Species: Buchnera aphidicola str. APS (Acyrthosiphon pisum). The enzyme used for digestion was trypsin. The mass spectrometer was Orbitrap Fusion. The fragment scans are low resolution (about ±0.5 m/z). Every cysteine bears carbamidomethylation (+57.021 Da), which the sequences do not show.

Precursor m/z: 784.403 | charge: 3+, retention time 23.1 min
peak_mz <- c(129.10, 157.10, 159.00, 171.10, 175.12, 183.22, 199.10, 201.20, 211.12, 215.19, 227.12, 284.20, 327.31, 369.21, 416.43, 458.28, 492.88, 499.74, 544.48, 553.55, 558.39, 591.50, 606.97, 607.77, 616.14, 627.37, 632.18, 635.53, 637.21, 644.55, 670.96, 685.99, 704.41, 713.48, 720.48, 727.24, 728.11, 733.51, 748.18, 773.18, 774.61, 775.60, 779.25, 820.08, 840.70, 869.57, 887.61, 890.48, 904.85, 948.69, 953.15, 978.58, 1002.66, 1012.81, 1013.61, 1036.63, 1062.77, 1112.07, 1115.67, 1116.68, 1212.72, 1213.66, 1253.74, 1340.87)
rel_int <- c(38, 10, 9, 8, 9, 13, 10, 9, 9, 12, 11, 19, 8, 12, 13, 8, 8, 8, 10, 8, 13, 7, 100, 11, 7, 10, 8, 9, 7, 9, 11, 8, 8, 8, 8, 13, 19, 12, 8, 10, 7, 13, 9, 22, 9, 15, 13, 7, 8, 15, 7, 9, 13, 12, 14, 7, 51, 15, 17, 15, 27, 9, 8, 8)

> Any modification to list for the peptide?
Modifications to report: none.

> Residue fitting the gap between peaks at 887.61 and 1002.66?
The two peaks differ by 115.05; this matches aspartate (D), residue mass 115.03.

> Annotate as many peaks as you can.
175.12  y_1+ +R
416.43  y_3+ +KL
644.55  y_5+ +ID
887.61  y_8+ +GAD
1002.66  y_9+ +D
1253.74  y_11+ +HN
820.08  y_15++
904.85  y_17++ +AV
948.69  y_18++ +S
1062.77  y_20++ +VE
1112.07  y_21++ +V
327.31  b_3+ +KVV
713.48  b_7+
775.60  y_14-H2O++
869.57  y_16++ or y_8-H2O+

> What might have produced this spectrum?
KVVESAVANAEHNDGADIDKLR
ID confidence: confident